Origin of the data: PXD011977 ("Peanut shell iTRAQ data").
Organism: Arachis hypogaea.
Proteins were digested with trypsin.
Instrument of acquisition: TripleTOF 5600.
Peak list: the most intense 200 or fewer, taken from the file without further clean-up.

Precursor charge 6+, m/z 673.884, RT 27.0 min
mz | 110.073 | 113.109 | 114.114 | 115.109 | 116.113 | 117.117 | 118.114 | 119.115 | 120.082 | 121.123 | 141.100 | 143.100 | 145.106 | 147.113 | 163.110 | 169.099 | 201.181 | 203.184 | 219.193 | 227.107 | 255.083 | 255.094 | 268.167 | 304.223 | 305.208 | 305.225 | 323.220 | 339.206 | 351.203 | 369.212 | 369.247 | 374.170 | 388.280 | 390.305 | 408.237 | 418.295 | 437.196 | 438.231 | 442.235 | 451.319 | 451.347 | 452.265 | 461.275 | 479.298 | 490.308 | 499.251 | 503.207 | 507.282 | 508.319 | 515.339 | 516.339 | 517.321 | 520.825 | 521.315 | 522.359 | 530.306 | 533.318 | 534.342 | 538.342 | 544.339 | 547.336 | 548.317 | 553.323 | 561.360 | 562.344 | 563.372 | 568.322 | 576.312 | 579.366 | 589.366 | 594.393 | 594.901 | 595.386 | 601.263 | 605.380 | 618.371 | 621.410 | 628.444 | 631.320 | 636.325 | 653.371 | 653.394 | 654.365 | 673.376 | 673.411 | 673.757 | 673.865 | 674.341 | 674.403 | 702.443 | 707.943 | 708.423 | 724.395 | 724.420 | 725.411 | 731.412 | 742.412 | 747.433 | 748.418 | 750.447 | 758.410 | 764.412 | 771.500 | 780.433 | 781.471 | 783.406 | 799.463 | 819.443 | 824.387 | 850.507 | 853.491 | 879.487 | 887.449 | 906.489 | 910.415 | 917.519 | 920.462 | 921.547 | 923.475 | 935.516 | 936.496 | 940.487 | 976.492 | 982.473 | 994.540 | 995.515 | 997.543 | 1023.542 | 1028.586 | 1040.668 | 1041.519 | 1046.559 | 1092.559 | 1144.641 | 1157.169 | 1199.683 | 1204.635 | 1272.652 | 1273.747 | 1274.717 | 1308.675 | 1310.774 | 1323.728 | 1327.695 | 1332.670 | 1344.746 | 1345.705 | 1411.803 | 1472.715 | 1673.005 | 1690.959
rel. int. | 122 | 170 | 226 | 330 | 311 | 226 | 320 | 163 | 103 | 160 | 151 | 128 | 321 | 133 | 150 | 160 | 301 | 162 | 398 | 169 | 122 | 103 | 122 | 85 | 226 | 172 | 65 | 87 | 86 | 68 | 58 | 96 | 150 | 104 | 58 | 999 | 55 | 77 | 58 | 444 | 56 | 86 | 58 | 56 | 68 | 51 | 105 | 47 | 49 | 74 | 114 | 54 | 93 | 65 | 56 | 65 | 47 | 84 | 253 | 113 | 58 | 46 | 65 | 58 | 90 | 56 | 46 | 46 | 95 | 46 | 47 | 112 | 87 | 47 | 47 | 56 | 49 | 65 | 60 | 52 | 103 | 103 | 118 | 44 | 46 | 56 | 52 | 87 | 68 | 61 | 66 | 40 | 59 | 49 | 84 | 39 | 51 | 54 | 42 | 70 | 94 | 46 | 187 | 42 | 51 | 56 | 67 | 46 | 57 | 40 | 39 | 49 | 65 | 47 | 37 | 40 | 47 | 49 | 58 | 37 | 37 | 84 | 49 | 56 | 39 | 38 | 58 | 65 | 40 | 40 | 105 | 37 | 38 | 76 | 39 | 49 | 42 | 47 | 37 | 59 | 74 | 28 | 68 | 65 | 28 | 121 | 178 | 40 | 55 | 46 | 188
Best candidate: [+304.2054]-IPLQK[+304.2054]PEFEPPVNVTK[+304.2054]PAVTSEADSK[+304.2054], 0.99
Chemical formula: C155[13C]28H301N43[15N]4O53
Matched intensity: 39%
Bonds covered: 14 of 25
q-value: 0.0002
Precursor neutral mass: 4037.260 Da
Order not shown by the fragments: Q4-K5, P6-E7, P10-K16, P17-V19, S21-E22
Explained peaks: reporter ion (113.109), reporter ion (114.114), reporter ion (115.109), reporter ion (116.113), reporter ion (117.117), reporter ion (118.114), reporter ion (119.115), reporter ion (121.123), tag ion (305.208), PAVT internal (369.212), PEF internal (374.170), a1 (390.305), b1 (418.295), y1 (451.319), PEFE internal (503.207), b2 (515.339), y2-NH3 (521.315), y2 (538.342), b5++ (594.901), b3 (628.444), y3 (653.371), TK[+304.2054]PA internal (702.443), b7++ (707.943), y4 (724.420), PLQK[+304.2054] internal (771.500), b8++ (781.471), y6-NH3 (923.475), y6 (940.487), y7-H2O (1023.542), y7 (1041.519), y10 (1308.675), b9-H2O (1673.005), b9 (1690.959)